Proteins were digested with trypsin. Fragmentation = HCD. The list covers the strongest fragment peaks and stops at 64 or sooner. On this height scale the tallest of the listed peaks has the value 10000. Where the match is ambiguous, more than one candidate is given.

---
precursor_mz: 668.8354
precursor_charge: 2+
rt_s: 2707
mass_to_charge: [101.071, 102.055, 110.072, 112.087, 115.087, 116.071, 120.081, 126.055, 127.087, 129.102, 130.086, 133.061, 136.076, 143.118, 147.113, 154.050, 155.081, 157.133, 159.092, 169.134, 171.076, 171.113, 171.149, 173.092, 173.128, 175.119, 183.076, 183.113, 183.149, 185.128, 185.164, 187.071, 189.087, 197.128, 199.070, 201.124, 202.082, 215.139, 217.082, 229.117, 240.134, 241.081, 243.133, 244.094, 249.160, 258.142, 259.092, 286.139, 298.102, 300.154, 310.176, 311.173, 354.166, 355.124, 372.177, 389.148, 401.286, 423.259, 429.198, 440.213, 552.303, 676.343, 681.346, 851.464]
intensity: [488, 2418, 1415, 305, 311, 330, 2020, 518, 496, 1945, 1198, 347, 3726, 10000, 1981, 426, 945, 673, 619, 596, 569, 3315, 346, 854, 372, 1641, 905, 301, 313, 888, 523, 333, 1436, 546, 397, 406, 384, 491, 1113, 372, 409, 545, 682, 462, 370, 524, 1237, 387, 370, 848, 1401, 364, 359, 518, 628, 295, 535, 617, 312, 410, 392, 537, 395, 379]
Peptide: GIEADGIEELYK
Estimated confidence: 50%
Alternative assignments: GIEADGLEELYK, probability 50%
Labelled peaks (top candidate):
a2	143.118
immonium Y	136.076
b2	171.113
immonium E	102.055
y1	147.113
y1-H2O	129.102
y2	310.176
internal-EE	259.092
y1-NH3	130.086
b3	300.154
internal-IE	243.133
internal-IEE	372.177
y3	423.259
internal-EE-H2O	241.081
internal-IE-CO	215.139
internal-ADG	244.094
y5	681.346
y4	552.303
internal-DGI	286.139
internal-IEE-H2O	354.166
internal-AD	187.071
internal-IEAD	429.198